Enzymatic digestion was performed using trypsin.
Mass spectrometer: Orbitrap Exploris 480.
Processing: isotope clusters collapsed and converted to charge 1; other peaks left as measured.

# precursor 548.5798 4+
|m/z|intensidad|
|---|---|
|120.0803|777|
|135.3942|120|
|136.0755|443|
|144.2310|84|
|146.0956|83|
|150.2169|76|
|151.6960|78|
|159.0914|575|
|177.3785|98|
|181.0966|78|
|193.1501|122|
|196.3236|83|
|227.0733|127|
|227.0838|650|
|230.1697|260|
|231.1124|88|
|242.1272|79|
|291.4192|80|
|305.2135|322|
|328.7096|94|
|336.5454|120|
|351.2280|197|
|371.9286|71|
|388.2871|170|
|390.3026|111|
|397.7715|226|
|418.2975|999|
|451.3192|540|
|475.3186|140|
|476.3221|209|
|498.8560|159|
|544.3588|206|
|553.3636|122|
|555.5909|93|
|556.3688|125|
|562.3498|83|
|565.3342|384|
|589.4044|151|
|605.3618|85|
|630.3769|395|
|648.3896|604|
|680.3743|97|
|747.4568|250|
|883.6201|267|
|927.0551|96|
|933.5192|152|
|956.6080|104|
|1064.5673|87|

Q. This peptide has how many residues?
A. Peptide length = 10 residues.

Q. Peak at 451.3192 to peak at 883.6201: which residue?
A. Peak-to-peak difference 432.3009; matches lysine (K) with a TMTpro tag, residue mass 432.3021.

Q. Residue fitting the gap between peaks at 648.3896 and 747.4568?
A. The spacing comes out at 99.0672. That corresponds to valine (V), residue mass 99.0684.

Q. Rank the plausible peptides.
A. (tmtpro)-LETVM(ox)WDIK(tmtpro)K(tmtpro) (0.99)

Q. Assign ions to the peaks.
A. {"418.2975": "b1", "648.3896": "b3", "159.0914": "immonium W", "451.3192": "y1", "630.3769": "b3-H2O", "305.2135": "whole tag", "883.6201": "y2", "747.4568": "b4", "498.8560": "y3++", "556.3688": "y4++", "390.3026": "a1"}

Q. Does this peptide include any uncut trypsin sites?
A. Total missed: 1 (after K9).

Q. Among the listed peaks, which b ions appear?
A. b1, b3 and b4.

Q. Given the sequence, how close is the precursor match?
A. The theoretical m/z is 548.5799, which gives an error of -0.1 ppm.